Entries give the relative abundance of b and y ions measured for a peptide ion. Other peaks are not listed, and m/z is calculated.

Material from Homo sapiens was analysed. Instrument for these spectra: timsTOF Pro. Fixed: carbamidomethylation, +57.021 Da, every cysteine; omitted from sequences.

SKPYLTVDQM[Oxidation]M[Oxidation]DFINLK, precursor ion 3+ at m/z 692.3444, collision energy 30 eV
216.134   39 "b2"
374.240   54 "y3"
375.213   35 "y6++"
476.250   20 "b4"
487.324   31 "y4"
516.772   61 "b9++"
522.249   46 "y8++"
586.278   9 "y9++"
589.334   100 "b5"
590.289   66 "b10++"
634.392   52 "y5"
643.791   55 "y10++"
690.382   31 "b6"
693.326   20 "y11++"
743.849   41 "y12++"
749.419   9 "y6"
789.451   38 "b7"
794.855   39 "b13++"
800.391   58 "y13++"
896.455   21 "y7"
904.477   43 "b8"
930.450   80 "y15++"
964.960   50 "b16++"
1032.536   27 "b9"
1043.490   9 "y8"
1179.571   20 "b10"
1286.576   17 "y10"
1486.692   44 "y12"

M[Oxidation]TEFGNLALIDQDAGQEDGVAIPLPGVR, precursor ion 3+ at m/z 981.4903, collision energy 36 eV
428.262   31 "y4"
525.201   25 "b4"
582.223   17 "b5"
611.843   16 "y12++"
638.398   100 "y6"
696.266   4 "b6"
751.482   39 "y7"
809.350   14 "b7"
822.520   21 "y8"
861.444   29 "y17++"
880.387   19 "b8"
918.958   27 "y18++"
921.588   8 "y9"
975.500   18 "y19++"
978.609   4 "y10"
993.471   4 "b9"
1093.636   11 "y11"
1106.555   31 "b10"
1221.582   10 "b11"

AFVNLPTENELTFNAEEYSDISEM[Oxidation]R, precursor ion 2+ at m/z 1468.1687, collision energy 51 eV
219.113   40 "b2"
318.181   68 "b3"
322.154   31 "y2"
432.224   33 "b4"
451.197   44 "y3"
538.229   100 "y4"
545.308   50 "b5"
766.340   48 "y6"
853.372   71 "y7"
872.451   74 "b8"
1016.435   44 "y8"
1115.537   54 "b10"
1145.478   14 "y9"
1228.621   37 "b11"
1329.668   23 "b12"
1345.558   23 "y11"
1476.737   21 "b13"
1606.669   42 "y13"

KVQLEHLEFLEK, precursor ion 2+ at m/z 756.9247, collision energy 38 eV
356.229   12 "b3"
536.308   33 "y4"
598.356   100 "b5"
665.350   40 "y5"
778.435   41 "y6"
915.493   58 "y7"
977.541   25 "b8"
1044.536   53 "y8"
1124.610   44 "b9"
1157.620   68 "y9"
1285.679   21 "y10"

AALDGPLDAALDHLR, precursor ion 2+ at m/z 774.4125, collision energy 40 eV
288.203   48 "y2"
371.193   51 "b4"
425.262   100 "y3"
428.214   48 "b5"
540.289   22 "y4"
653.373   81 "y5"
724.410   8 "y6"
753.378   28 "b8"
795.447   83 "y7"
824.415   37 "b9"
910.474   94 "y8"
1023.558   52 "y9"
1120.611   66 "y10"
1177.632   29 "y11"
1292.659   35 "y12"

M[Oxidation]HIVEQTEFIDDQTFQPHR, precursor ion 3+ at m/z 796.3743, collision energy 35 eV
285.102   43 "b2"
377.681   28 "b6++"
393.206   35 "y6++"
398.186   29 "b3"
409.231   100 "y3"
428.205   41 "b7++"
457.236   39 "y7++"
492.726   48 "b8++"
497.254   46 "b4"
514.749   85 "y8++"
537.289   21 "y4"
566.261   36 "b9++"
572.263   27 "y9++"
626.297   59 "b5"
628.805   48 "y10++"
684.358   56 "y5"
702.339   13 "y11++"
737.830   27 "b12++"
754.355   25 "b6"
785.405   33 "y6"
817.384   21 "y13++"
852.383   11 "b14++"
855.403   19 "b7"
913.464   30 "y7"
925.917   13 "b15++"
945.935   18 "y15++"
984.445   29 "b8"
995.469   14 "y16++"
1028.491   32 "y8"
1052.011   31 "y17++"
1107.002   17 "b18++"
1131.514   38 "b9"
1143.518   33 "y9"
1244.598   12 "b10"
1256.602   11 "y10"
1359.625   5 "b11"
1403.670   35 "y11"

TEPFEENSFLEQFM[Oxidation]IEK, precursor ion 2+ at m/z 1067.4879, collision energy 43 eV
276.155   100 "y2"
475.219   36 "b4"
604.261   88 "b5"
683.343   51 "y5"
733.304   40 "b6"
934.379   36 "b8"
1194.531   15 "b10"
1287.629   30 "y10"

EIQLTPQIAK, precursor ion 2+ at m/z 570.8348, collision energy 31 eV
331.234   74 "y3"
371.193   66 "b3"
459.293   21 "y4"
484.277   24 "b4"
556.345   99 "y5"
585.324   51 "b5"
657.393   100 "y6"
770.477   84 "y7"
898.536   76 "y8"